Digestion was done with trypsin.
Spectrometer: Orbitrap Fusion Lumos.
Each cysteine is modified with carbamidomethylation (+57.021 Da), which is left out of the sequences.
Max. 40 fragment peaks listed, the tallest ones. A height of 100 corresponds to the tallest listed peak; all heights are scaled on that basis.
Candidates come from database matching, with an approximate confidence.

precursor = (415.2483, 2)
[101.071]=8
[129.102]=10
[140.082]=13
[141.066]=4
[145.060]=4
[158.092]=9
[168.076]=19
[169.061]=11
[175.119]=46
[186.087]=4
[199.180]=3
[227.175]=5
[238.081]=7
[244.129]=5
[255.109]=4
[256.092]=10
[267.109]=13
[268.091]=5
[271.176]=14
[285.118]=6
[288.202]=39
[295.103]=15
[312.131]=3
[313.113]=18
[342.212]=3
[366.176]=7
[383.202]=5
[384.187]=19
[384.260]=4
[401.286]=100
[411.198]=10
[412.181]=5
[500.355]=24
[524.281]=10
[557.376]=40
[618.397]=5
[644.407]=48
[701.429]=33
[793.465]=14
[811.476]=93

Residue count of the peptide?
Peptide length = 8 residues.

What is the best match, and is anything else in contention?
QGSGVILR
Probability: 99%

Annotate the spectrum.
401.286 y3, 644.407 y6, 175.119 y1, 557.376 y5, 288.202 y2, 701.429 y7, 500.355 y4, 168.076 b2-H2O, 313.113 b4-NH3, 271.176 y2-NH3, 169.061 b2-NH3, 256.092 b3-NH3, 411.198 b5-H2O, 524.281 b6-H2O, 158.092 a2, 101.071 a1, 412.181 b5-NH3, 244.129 internal-SGV, 227.175 internal-IL, 186.087 b2, 145.060 internal-GS, 384.260 y3-NH3, 255.109 b3-H2O, 199.180 internal-IL-CO, 342.212 y7-H2O++, 312.131 b4-H2O

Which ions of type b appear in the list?
b2.

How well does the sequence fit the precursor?
The m/z calculates to 415.2482, so the error is +0.4 ppm.

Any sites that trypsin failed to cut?
Count: 0.

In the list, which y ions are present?
y1, y2, y3, y4, y5, y6 and y7.